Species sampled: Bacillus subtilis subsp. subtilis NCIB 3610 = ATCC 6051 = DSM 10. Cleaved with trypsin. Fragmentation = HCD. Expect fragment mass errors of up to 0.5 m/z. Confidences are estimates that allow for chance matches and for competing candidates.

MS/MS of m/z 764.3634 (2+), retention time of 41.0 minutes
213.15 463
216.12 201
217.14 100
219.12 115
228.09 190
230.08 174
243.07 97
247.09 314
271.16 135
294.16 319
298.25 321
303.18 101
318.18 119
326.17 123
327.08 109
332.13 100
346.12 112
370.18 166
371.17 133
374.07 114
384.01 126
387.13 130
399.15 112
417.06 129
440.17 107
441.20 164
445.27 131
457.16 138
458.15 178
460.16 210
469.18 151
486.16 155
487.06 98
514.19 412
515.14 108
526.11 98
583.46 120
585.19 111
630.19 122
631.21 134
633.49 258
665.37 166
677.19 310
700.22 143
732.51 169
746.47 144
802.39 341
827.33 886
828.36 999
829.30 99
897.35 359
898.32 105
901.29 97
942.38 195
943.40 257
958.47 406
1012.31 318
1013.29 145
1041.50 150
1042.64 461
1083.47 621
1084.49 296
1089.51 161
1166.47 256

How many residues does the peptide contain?
13 amino acid residues.

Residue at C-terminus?
K, that is, lysine.

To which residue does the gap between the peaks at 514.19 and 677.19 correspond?
A residue mass of 163.06, that of tyrosine (Y), matches the observed gap of 163.00.

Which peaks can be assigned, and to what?
| m/z | ion |
|---|---|
| 294.16 | y2 +FK |
| 457.16 | y3 +Y |
| 514.19 | y4 +G |
| 677.19 | y5 +Y |
| 897.35 | y7 +GY |
| 1012.31 | y8 +D |
| 1083.47 | y9 +A |
| 665.37 | y11(2+) +VM[+15.9949] |
| 298.25 | b3 +VVV |
| 445.27 | b4 +M[+15.9949] |
| 631.21 | b6 +AD |
| 440.17 | y3-NH3 |
| 515.14 | y4+i |
| 898.32 | y7+i |
| 1013.29 | y8+i |
| 1084.49 | y9+i |

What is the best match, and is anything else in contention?
  VVVM[+15.9949]ADGYYGYFK | 99%

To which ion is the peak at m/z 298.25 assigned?
At m/z 298.25: b3, corresponding to the first 3 residues (VVV), charge 1+.

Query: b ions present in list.
b3, b4 and b6.

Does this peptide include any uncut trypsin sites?
No missed sites.